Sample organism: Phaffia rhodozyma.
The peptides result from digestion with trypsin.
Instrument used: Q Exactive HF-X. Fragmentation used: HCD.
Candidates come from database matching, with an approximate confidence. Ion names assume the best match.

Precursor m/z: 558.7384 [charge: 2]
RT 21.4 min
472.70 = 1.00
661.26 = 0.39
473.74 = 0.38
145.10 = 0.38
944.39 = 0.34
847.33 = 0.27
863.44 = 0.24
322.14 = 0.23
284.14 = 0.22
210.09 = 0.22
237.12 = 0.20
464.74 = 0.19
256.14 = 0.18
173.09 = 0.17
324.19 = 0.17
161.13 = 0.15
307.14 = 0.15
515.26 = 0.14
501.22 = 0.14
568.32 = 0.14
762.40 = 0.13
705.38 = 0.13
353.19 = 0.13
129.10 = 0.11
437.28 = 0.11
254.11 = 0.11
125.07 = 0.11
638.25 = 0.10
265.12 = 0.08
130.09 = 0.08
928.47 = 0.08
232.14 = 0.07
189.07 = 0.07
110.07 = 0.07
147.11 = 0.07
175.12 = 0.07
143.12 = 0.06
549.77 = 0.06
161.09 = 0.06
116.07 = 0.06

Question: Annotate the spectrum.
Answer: y1 +K (147.11), y2 +C(+57.02) (307.14), y4 +GH (501.22), y5 +C(+57.02) (661.26), y6 +W (847.33), y7 +P (944.39), y7++ (472.70), b2 +TA (173.09), y1-H2O (129.10), y1-NH3 (130.09), a2 (145.10), internal PW-CO (256.14), internal PW (284.14), internal PWC(+57.02)GH (638.25), imm H (110.07)

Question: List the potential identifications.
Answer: TAPWC(+57.02)GHC(+57.02)K
Confidence: near certain

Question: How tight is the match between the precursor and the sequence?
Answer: The calculated m/z is 558.7393, so the error is -1.6 ppm.

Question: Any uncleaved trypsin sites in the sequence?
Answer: No missed cleavages.

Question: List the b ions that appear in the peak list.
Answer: b2.